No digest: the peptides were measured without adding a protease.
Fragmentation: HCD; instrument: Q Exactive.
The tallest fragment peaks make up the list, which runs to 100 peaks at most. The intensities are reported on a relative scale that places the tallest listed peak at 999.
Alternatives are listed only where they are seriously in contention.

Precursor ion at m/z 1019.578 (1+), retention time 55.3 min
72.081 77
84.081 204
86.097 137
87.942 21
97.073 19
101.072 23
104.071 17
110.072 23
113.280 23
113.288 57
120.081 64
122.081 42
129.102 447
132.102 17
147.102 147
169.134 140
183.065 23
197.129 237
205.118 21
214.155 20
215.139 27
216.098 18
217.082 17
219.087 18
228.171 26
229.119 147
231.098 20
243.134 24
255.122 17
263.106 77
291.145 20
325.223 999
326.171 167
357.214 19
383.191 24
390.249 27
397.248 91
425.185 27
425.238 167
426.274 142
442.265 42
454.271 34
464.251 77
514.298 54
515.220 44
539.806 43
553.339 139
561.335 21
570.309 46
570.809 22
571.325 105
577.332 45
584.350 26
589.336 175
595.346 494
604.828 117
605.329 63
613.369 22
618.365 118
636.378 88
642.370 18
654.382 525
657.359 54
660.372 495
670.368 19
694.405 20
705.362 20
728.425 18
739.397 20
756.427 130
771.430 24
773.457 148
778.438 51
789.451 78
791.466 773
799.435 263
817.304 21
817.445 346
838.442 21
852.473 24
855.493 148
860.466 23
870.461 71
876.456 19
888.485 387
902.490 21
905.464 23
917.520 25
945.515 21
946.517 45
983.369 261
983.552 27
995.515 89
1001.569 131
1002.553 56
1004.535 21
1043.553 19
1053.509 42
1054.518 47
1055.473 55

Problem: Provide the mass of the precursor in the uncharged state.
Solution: Neutral mass: 1018.571 Da; formula: (m/z − 1.00728) × 1.

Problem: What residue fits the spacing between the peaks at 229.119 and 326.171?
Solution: With a residue mass of 97.053, proline (P) matches the gap of 97.052.

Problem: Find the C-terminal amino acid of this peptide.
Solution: L/I, leucine or isoleucine.

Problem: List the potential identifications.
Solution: VEPVKTYAL 99%

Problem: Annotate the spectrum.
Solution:
y1 132.102
y5 595.346
y7 791.466
b2 229.119
b3 326.171
b4 425.238
b5 553.339
b6 654.382
b7 817.445
b8 888.485
y5-H2O 577.332
y7-H2O 773.457
y8-H2O 902.490
b6-H2O 636.378
b7-H2O 799.435
a4 397.248
a7 789.451
precursor-H2O 1001.569
precursor-NH3 1002.553
PV-CO internal 169.134
PV internal 197.129
VK internal 228.171
PVK internal 325.223
PVKT internal 426.274
KTYA internal 464.251
PVKTY internal 589.336
PVKTYA internal 660.372
imm V 72.081
imm K-NH3 84.081
imm L/I 86.097

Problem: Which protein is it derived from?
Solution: N-acetylgalactosamine kinase (GALK2, Q01415), residues 71 to 79.

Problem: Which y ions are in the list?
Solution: y1, y5 and y7.